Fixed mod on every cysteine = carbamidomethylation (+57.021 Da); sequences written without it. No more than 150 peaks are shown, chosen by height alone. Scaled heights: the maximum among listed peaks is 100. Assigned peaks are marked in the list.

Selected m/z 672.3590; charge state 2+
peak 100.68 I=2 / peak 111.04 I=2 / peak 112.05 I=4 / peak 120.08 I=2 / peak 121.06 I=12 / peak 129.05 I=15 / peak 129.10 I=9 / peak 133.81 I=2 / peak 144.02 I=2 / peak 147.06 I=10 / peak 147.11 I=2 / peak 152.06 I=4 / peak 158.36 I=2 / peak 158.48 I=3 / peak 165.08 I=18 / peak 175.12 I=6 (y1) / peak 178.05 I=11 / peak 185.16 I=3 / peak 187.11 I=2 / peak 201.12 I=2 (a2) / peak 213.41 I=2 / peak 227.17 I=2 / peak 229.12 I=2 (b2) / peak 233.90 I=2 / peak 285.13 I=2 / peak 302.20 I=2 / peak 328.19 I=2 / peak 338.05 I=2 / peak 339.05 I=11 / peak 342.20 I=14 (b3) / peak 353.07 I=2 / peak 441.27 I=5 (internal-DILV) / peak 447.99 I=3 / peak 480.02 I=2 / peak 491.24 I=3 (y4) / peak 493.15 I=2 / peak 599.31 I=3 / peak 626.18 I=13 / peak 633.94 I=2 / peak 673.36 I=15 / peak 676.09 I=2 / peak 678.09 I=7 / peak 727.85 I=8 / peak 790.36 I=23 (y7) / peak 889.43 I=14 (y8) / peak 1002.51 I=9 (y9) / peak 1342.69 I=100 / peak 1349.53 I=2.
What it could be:
1) IDILVNNAGVCR (very strong, 99%)
PTMs: only the fixed ones | Explained intensity: 21% | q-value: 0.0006 | From protein: Oxidoreductase UcpA (ucpA, Q8XBJ4) | Residues: 83-94 | Measured neutral mass: 1342.703 Da

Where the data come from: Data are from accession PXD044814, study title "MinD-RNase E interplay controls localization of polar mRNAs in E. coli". The biological source of the sample is Escherichia coli. Sample conditions: strain: chi1488 (minicell-producing); material: minicells (cell poles); extract: anti-GFP pull-down of MS2-GFP-bound RNA, on-bead tryptic digest. Proteolysis was carried out with trypsin. The spectra were recorded on Q Exactive Plus. Note that fragments of known charge are reported as if singly charged.